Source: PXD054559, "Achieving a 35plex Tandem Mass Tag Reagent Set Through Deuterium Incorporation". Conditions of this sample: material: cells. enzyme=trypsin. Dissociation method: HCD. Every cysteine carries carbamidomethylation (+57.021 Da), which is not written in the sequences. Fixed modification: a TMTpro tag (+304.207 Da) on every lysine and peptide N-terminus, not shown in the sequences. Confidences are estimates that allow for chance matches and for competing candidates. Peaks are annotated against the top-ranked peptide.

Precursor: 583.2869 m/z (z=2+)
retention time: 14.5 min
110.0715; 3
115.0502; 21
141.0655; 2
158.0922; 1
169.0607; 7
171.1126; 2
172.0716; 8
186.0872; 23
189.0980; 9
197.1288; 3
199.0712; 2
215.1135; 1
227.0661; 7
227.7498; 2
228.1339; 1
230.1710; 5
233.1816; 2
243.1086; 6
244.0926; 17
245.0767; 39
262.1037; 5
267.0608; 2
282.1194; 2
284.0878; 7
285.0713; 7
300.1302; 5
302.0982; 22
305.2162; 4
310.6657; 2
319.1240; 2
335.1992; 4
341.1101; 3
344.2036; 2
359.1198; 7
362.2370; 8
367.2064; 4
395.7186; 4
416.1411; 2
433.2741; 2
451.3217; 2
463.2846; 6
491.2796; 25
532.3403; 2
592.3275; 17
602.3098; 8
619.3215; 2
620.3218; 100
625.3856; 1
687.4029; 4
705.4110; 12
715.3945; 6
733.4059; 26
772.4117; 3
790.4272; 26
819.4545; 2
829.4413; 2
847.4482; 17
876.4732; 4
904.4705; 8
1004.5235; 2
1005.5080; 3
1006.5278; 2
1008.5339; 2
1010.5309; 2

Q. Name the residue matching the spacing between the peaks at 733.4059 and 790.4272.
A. Difference 57.0213, in line with glycine (G) (residue mass 57.0215).

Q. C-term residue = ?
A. Aspartate, i.e. D.

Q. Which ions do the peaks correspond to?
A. y2 +QD (262.1037), y3 +G (319.1240), b1 +G (362.2370), b2 +E (491.2796), b3 +E (620.3218), b4 +L (733.4059), b5 +G (790.4272), b6 +G (847.4482), b7 +G (904.4705), y2-H2O (244.0926), y2-NH3 (245.0767), y3-NH3 (302.0982), y4-NH3 (359.1198), y5-NH3 (416.1411), b3-H2O (602.3098), b4-H2O (715.3945), b5-H2O (772.4117), b6-H2O (829.4413), a2 (463.2846), a3 (592.3275), a4 (705.4110), a6 (819.4545), a7 (876.4732), GG internal (115.0502), GQ-CO internal (158.0922), LG internal (171.1126), GGG internal (172.0716), GQ internal (186.0872), LGG internal (228.1339), GGQ internal (243.1086), GGGQ internal (300.1302), intact tag (305.2162)

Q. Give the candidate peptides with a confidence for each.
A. GEELGGGQD
Est. probability: 99%

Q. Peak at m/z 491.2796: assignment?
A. m/z 491.2796 is b2: the first 2 residues (GE), charge 1+.

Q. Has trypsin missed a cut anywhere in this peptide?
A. None were missed.

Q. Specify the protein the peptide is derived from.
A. UBX domain-containing protein 1 (UBXN1, Q04323), residues 248 to 256.

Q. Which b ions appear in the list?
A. b1, b2, b3, b4, b5, b6 and b7.